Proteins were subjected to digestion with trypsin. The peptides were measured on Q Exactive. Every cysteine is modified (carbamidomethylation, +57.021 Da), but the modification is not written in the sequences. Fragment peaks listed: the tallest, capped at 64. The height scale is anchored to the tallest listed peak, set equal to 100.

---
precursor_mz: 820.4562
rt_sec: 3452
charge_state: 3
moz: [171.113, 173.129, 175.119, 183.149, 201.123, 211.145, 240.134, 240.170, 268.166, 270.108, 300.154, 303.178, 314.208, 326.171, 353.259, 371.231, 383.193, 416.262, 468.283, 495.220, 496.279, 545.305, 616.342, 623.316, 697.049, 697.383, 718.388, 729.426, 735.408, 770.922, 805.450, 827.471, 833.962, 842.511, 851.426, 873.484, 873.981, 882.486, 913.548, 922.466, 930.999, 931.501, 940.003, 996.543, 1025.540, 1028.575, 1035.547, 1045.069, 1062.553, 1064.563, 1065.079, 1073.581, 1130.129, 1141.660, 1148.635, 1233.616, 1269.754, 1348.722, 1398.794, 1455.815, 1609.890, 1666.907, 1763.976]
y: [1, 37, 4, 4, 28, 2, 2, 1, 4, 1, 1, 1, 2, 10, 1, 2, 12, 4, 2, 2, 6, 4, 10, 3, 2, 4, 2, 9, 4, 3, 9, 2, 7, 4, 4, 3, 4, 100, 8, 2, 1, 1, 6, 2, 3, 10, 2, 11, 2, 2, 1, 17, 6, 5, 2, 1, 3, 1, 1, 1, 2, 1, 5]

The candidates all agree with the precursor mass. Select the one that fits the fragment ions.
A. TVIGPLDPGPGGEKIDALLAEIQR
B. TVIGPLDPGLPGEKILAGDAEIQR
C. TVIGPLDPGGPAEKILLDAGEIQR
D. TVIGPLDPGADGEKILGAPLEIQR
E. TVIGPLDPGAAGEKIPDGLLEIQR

Which one? A, TVIGPLDPGPGGEKIDALLAEIQR. Ion matches (b and y): 28 for A, 20 for B, 20 for C, 19 for D and 19 for E.

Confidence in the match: 99%
Fragment ions:
- 171.113: int(IG)
- 173.129: a2
- 175.119: y1
- 183.149: int(PL-28)
- 201.123: b2
- 211.145: int(PL)
- 268.166: int(IGP)
- 270.108: int(DPG)
- 300.154: int(IDA)
- 303.178: y2
- 314.208: b3
- 326.171: int(PLD)
- 371.231: b4
- 383.193: int(GPLD)
- 416.262: y3
- 468.283: b5
- 495.220: int(PGPGGE)
- 545.305: y4
- 616.342: y5
- 729.426: y6
- 805.450: y15(2+)
- 833.962: y16(2+)
- 842.511: y7
- 873.484: y17-18(2+)
- 873.981: y17-17(2+)
- 882.486: y17(2+)
- 913.548: y8
- 930.999: y18-18(2+)
- 931.501: y18-18(2+)+i
- 940.003: y18(2+)
- 996.543: y19(2+)
- 1028.575: y9
- 1045.069: y20(2+)
- 1073.581: y21(2+)
- 1130.129: y22(2+)
- 1141.660: y10
- 1269.754: y11
- 1398.794: y12
- 1455.815: y13
- 1609.890: y15
- 1666.907: y16
- 1763.976: y17